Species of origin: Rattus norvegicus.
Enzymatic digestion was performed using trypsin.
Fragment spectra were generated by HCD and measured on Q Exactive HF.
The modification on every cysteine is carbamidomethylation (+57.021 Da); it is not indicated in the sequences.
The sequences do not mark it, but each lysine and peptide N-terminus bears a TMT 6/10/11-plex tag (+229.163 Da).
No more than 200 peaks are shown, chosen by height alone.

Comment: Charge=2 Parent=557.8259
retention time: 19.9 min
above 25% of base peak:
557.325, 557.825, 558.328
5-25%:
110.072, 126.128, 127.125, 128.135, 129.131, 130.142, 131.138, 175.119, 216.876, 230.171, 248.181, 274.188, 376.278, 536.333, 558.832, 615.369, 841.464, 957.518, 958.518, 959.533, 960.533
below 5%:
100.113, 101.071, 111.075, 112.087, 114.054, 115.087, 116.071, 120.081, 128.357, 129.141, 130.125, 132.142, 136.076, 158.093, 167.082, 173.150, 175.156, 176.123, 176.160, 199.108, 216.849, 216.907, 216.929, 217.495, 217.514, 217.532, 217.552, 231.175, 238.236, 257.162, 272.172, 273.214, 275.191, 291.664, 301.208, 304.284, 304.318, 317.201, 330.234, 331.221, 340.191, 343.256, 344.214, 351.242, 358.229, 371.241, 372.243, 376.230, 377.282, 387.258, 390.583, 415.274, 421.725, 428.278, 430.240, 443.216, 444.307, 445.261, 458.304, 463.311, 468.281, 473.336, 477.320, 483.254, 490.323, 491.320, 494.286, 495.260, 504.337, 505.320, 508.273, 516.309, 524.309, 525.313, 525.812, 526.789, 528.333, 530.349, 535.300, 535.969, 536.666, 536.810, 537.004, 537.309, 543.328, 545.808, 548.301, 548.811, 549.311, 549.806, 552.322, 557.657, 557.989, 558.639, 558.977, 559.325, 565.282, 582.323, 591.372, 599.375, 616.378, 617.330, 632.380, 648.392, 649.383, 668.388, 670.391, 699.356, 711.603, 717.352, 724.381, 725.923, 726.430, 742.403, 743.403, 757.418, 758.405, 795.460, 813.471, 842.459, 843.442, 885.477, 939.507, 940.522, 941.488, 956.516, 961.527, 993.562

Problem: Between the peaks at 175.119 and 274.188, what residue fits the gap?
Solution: The difference is 99.069, which corresponds to valine (V), residue mass 99.068.

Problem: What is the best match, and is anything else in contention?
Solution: QSLGPEVR
Conf.: probable, 85%
Alternatives: anything else [unlikely, 15%]

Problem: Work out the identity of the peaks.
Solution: imm Q at 101.071, imm R-NH3 at 112.087, reporter at 126.128, reporter at 127.125, reporter at 128.135, reporter at 129.131, reporter at 129.141, reporter at 130.142, reporter at 131.138, reporter M+1 at 132.142, y1-NH3 at 158.093, y1 at 175.119, y1 M+1 at 176.123, intact tag at 230.171, intact tag M+1 at 231.175, y2-NH3 at 257.162, y2 at 274.188, y2 M+1 at 275.191, a1 at 330.234, b1 at 358.229, b2 at 445.261, y4-NH3 at 483.254, a3 at 530.349, parent-NH3++ at 549.311, parent++ at 557.825, parent++ M+1 at 558.328, parent++ M+2 at 558.832, b4 at 615.369, y6 at 670.391, y7 at 757.418, a6 at 813.471, b6 at 841.464, b7 at 940.522

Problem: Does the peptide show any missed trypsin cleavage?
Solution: There are none.